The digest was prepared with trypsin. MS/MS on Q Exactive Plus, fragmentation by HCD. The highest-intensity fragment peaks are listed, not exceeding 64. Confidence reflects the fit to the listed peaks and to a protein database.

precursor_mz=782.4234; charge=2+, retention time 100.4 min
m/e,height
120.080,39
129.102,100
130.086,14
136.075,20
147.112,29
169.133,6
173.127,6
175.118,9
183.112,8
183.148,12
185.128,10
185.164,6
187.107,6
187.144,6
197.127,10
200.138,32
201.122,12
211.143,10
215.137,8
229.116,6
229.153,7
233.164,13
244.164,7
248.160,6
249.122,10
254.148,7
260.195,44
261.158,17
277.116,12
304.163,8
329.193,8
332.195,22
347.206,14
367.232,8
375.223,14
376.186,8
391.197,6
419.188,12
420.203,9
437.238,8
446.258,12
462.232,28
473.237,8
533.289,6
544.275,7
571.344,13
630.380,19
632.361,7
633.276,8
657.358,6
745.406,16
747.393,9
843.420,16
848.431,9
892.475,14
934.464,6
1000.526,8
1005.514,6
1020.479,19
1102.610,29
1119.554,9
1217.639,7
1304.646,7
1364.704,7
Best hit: FLALVGDTDVISGEK
Conf.: 90%
Theoretical neutral mass: 1562.8192 Da | Share of listed intensity explained: 34% | Bonds covered: 9 of 14 | Order taken from the database: F1-L2, G6-D7, T8-D9, S12-E14
Peaks accounted for: y1 (147.112), y4 (420.203), y5 (533.289), y6 (632.361), y8 (848.431), y10 (1020.479), y11 (1119.554), b2 (261.158), b3 (332.195), y1-H2O (129.102), y1-NH3 (130.086), a2 (233.164), F immonium (120.080)